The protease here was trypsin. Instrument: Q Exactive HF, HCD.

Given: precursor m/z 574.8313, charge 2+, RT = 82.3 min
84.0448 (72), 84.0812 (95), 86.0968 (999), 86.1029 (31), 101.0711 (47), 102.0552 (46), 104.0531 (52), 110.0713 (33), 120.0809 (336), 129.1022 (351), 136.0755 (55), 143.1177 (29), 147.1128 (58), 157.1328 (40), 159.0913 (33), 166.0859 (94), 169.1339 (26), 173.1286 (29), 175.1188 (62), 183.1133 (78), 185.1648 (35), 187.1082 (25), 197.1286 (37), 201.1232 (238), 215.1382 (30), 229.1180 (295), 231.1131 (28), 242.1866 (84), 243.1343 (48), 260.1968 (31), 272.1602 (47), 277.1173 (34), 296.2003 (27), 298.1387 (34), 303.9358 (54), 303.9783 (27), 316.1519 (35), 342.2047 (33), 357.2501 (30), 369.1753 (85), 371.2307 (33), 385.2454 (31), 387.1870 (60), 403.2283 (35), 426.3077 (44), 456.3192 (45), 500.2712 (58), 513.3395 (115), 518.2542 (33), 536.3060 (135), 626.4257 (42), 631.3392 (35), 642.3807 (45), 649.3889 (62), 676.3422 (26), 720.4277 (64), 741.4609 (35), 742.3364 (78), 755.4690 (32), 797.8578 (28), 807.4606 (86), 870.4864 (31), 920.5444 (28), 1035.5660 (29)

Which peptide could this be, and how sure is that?
IDLSAIKIEF
Match probability: 0.99
Close rivals: nothing close

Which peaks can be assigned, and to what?
- 86.10: imm L/I
- 120.08: imm F
- 229.12: b2
- 201.12: a2
- 536.31: y4
- 84.08: imm K-NH3
- 166.09: y1
- 807.46: y7
- 242.19: internal IK
- 84.04: imm E-H2O
- 720.43: y6
- 649.39: y5
- 387.19: internal DLSA
- 500.27: b5
- 243.13: internal IE
- 272.16: internal LSA
- 102.06: imm E
- 426.31: internal AIKI
- 316.15: internal DLS
- 277.12: y2-H2O
- 298.14: internal DLS-H2O
- 342.20: b3
- 371.23: b7²⁺
- 385.25: internal LSAI
- 215.14: internal IE-CO
- 1035.57: y9
- 920.54: y8

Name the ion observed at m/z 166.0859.
The signal at m/z 166.0859 is annotated y1: the last residue (F), charge 1+.

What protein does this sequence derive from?
Myosin light chain 1/3, skeletal muscle isoform (Myl1, P05977), residues 32 to 41.

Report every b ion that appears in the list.
b2, b3, b5 and b7.

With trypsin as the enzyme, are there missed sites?
1 missed: after K7.